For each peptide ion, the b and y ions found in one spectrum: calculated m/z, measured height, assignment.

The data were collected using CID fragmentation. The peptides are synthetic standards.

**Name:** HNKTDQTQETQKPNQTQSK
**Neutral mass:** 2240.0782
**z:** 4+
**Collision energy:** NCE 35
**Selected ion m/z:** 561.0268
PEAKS
(234.14 7%) <y2>
(241.13 6%) <b4^2>
(252.11 11%) <b2>
(275.80 4%) <b7^3>
(296.16 1%) <y5^2>
(298.64 37%) <b5^2>
(362.20 3%) <y3>
(362.67 6%) <b6^2>
(380.20 4%) <b3>
(387.21 7%) <y10^3>
(395.18 16%) <b10^3>
(401.71 47%) <y7^2>
(413.20 1%) <b7^2>
(430.22 1%) <y11^3>
(437.87 11%) <b11^3>
(463.25 17%) <y4>
(465.75 21%) <y8^2>
(477.23 7%) <b8^2>
(481.25 13%) <b4>
(506.59 7%) <y13^3>
(512.92 16%) <b13^3>
(529.78 13%) <y9^2>
(541.75 19%) <b9^2>
(549.28 41%) <y14^3>
(550.93 13%) <b14^3>
(580.31 57%) <y10^2>
(587.62 3%) <y15^3>
(591.31 9%) <y5>
(592.27 14%) <b10^2>
(593.62 3%) <b15^3>
(596.28 29%) <b5>
(621.30 9%) <y16^3>
(627.30 11%) <b16^3>
(644.83 84%) <y11^2>
(656.30 23%) <b11^2>
(664.00 36%) <y17^3>
(669.99 7%) <b17^3>
(702.01 47%) <y18^3>
(705.35 19%) <y6>
(708.86 33%) <y12^2>
(720.35 20%) <b12^2>
(724.34 13%) <b6>
(759.38 36%) <y13^2>
(768.87 3%) <b13^2>
(802.41 100%) <y7>
(823.41 14%) <y14^2>
(825.38 7%) <b7>
(889.92 4%) <b15^2>
(930.50 9%) <y8>
(940.45 4%) <b16^2>
(953.44 4%) <b8>
(1082.49 3%) <b9>
(1183.53 4%) <b10>
$$$$

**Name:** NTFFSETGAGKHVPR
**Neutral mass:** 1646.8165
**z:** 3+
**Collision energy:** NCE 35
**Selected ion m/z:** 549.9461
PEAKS
(175.12 1%) <y1>
(216.10 11%) <b2>
(254.65 4%) <y4^2>
(272.17 4%) <y2>
(318.70 4%) <y5^2>
(347.21 3%) <y6^2>
(363.17 8%) <b3>
(371.24 3%) <y3>
(411.24 3%) <y8^2>
(461.76 11%) <y9^2>
(508.30 7%) <y4>
(510.23 4%) <b4>
(526.29 8%) <y10^2>
(569.80 31%) <y11^2>
(570.77 23%) <b11^2>
(597.27 1%) <b5>
(639.30 31%) <b12^2>
(643.34 89%) <y12^2>
(688.83 3%) <b13^2>
(693.42 5%) <y6>
(716.87 100%) <y13^2>
(737.36 2%) <b14^2>
(767.39 6%) <y14^2>
$$$$

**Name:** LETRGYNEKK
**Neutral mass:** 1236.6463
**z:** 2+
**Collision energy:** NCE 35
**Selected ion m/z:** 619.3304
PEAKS
(243.13 5%) <b2>
(275.21 15%) <y2>
(404.25 2%) <y3>
(498.27 100%) <y8^2>
(500.28 5%) <b4>
(518.29 2%) <y4>
(546.28 4%) <b9^2>
(557.30 2%) <b5>
(562.79 4%) <y9^2>
(720.37 9%) <b6>
(738.38 8%) <y6>
(834.41 18%) <b7>
(963.45 92%) <b8>
(995.53 6%) <y8>
(1091.55 65%) <b9>
$$$$

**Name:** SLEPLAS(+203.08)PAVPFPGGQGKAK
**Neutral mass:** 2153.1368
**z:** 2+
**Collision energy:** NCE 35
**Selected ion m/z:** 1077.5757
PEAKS
(403.27 2%) <y4>
(531.32 1%) <y5>
(540.30 3%) <b5>
(578.83 1%) <y12^2>
(588.35 2%) <y6>
(611.34 14%) <b6>
(645.37 1%) <y7>
(742.42 35%) <y8>
(772.41 2%) <y14^2>
(807.93 2%) <y15^2>
(889.49 2%) <y9>
(913.00 42%) <y17^2>
(969.00 8%) <b18^2>
(986.54 100%) <y10>
(1004.52 1%) <b19^2>
(1034.06 4%) <y19^2>
(1085.61 8%) <y11>
(1156.65 3%) <y12>
(1253.70 74%) <y13>
(1412.73 4%) <b12>
(1543.81 9%) <y14>
(1614.85 2%) <y15>
(1824.99 2%) <y17>
$$$$

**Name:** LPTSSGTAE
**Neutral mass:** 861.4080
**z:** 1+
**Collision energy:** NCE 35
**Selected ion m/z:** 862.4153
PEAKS
(312.19 7%) <b3>
(377.17 7%) <y4>
(399.22 18%) <b4>
(464.20 12%) <y5>
(486.26 27%) <b5>
(543.28 21%) <b6>
(551.23 34%) <y6>
(644.33 42%) <b7>
(652.28 23%) <y7>
(715.36 100%) <b8>
(749.33 71%) <y8>
$$$$

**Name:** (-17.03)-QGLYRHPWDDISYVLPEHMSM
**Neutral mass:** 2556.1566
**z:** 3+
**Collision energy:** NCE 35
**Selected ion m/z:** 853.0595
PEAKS
(505.19 6%) <y4>
(511.25 5%) <b8^2>
(568.77 11%) <b9^2>
(601.31 4%) <b5>
(626.28 72%) <b10^2>
(634.23 2%) <y5>
(682.82 22%) <b11^2>
(711.33 2%) <y12^2>
(726.34 31%) <b12^2>
(731.29 100%) <y6>
(738.37 22%) <b6>
(768.84 2%) <y13^2>
(807.87 38%) <b13^2>
(835.42 4%) <b7>
(844.37 24%) <y7>
(857.40 35%) <b14^2>
(910.41 10%) <y15^2>
(913.95 90%) <b15^2>
(943.44 15%) <y8>
(962.47 1%) <b16^2>
(978.93 1%) <y16^2>
(1021.50 1%) <b8>
(1026.99 13%) <b17^2>
(1056.99 2%) <y17^2>
(1095.52 13%) <b18^2>
(1106.50 10%) <y9>
(1136.53 3%) <b9>
(1161.04 2%) <b19^2>
(1193.53 20%) <y10>
(1195.06 8%) <y19^2>
(1204.56 4%) <b20^2>
(1251.55 3%) <b10>
(1306.62 5%) <y11>
(1364.64 3%) <b11>
(1421.64 3%) <y12>
(1536.67 1%) <y13>
(1614.73 1%) <b13>
(1826.89 1%) <b15>
$$$$

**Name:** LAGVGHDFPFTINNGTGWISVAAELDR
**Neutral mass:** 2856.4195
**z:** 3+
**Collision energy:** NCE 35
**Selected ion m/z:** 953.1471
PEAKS
(290.15 2%) <y2>
(403.23 6%) <y3>
(532.27 15%) <y4>
(535.30 1%) <b6>
(571.79 3%) <b11^2>
(603.31 27%) <y5>
(608.82 16%) <y11^2>
(628.33 2%) <b12^2>
(650.33 4%) <b7>
(659.34 2%) <y12^2>
(674.35 54%) <y6>
(685.35 5%) <b13^2>
(687.85 2%) <y13^2>
(742.37 14%) <b14^2>
(744.88 3%) <y14^2>
(770.88 5%) <b15^2>
(773.42 23%) <y7>
(797.39 14%) <b8>
(801.90 12%) <y15^2>
(821.40 14%) <b16^2>
(849.92 10%) <b17^2>
(858.44 7%) <y16^2>
(860.45 100%) <y8>
(894.45 2%) <b9>
(908.96 6%) <y17^2>
(942.96 15%) <b18^2>
(973.53 52%) <y9>
(982.50 11%) <y18^2>
(999.50 32%) <b19^2>
(1031.02 13%) <y19^2>
(1041.52 8%) <b10>
(1043.01 11%) <b20^2>
(1092.55 17%) <b21^2>
(1104.56 3%) <y20^2>
(1128.07 22%) <b22^2>
(1142.56 9%) <b11>
(1159.61 20%) <y10>
(1162.07 2%) <y21^2>
(1163.58 15%) <b23^2>
(1216.63 28%) <y11>
(1228.11 8%) <b24^2>
(1255.65 16%) <b12>
(1284.65 7%) <b25^2>
(1308.65 1%) <y24^2>
(1317.68 6%) <y12>
(1342.16 10%) <b26^2>
(1369.69 5%) <b13>
(1374.70 10%) <y13>
(1483.73 3%) <b14>
(1488.74 3%) <y14>
(1602.79 6%) <y15>
(1641.80 1%) <b16>
$$$$

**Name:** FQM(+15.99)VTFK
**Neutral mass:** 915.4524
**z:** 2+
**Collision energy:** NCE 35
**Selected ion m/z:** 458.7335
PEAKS
(147.11 4%) <y1>
(276.13 37%) <b2>
(294.18 11%) <y2>
(395.23 19%) <y3>
(423.17 10%) <b3>
(494.30 17%) <y4>
(522.24 6%) <b4>
(623.29 7%) <b5>
(641.33 100%) <y5>
(769.39 14%) <y6>
(770.35 7%) <b6>
$$$$

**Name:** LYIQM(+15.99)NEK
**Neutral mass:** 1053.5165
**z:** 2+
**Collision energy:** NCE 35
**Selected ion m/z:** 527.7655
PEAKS
(276.16 2%) <y2>
(277.15 47%) <b2>
(390.24 40%) <b3>
(471.22 13%) <y7^2>
(518.30 14%) <b4>
(537.23 14%) <y4>
(665.29 51%) <y5>
(778.38 100%) <y6>
(779.38 31%) <b6>
(908.42 3%) <b7>
(941.44 5%) <y7>
$$$$

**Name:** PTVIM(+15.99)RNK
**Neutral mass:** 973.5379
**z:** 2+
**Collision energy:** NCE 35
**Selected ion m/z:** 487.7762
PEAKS
(147.11 8%) <y1>
(199.11 50%) <b2>
(261.16 17%) <y2>
(298.18 42%) <b3>
(388.73 75%) <y6^2>
(411.26 25%) <b4>
(414.72 33%) <b7^2>
(417.26 33%) <y3>
(439.25 100%) <y7^2>
(564.29 58%) <y4>
(677.38 92%) <y5>
(714.40 17%) <b6>
(776.44 75%) <y6>
(828.44 50%) <b7>
(877.49 25%) <y7>
$$$$

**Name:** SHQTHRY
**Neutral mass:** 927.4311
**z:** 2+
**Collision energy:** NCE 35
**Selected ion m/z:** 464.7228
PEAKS
(182.08 2%) <y1>
(225.10 81%) <b2>
(288.65 1%) <y4^2>
(338.18 18%) <y2>
(353.16 13%) <b3>
(374.19 38%) <b6^2>
(421.21 19%) <y6^2>
(454.20 13%) <b4>
(475.24 15%) <y3>
(576.29 45%) <y4>
(591.26 1%) <b5>
(704.35 100%) <y5>
$$$$